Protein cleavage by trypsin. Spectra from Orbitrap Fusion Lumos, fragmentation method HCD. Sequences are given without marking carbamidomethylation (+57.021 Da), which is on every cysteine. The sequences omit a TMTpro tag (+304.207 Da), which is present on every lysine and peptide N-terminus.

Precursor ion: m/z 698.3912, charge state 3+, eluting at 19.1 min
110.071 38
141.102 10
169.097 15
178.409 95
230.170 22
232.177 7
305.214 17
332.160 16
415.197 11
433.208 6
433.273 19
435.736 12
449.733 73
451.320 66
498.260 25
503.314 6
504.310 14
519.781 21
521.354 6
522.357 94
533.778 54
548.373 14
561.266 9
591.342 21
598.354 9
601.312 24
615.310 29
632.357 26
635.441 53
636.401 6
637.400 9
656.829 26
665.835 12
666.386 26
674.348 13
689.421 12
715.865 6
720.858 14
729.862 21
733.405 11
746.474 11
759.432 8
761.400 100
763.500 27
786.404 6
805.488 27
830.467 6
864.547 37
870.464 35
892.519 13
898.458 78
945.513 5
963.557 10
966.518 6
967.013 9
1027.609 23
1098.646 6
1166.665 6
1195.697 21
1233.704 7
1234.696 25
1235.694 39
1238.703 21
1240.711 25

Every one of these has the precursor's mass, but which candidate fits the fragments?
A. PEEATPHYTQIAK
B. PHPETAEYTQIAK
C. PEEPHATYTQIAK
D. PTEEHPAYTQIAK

D = PTEEHPAYTQIAK.

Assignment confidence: 99%
Interpreted peaks:
110.07	immonium H
141.10	internal PA-CO
169.10	internal PA
305.21	whole tag
332.16	internal PAY
433.21	internal PAYT
449.73	b5++
451.32	y1
498.26	b6++
503.31	b2
522.36	y2
533.78	b7++
561.27	internal PAYTQ
598.35	y8++
615.31	b8++
632.36	b3
635.44	y3
656.83	b9-H2O++
665.84	b9++
674.35	internal PAYTQI
720.86	b10-H2O++
729.86	b10++
733.41	a4
746.47	y4-NH3
761.40	b4
763.50	y4
786.40	b11++
864.55	y5
870.46	a5
898.46	b5
1027.61	y6
1098.65	y7
1195.70	y8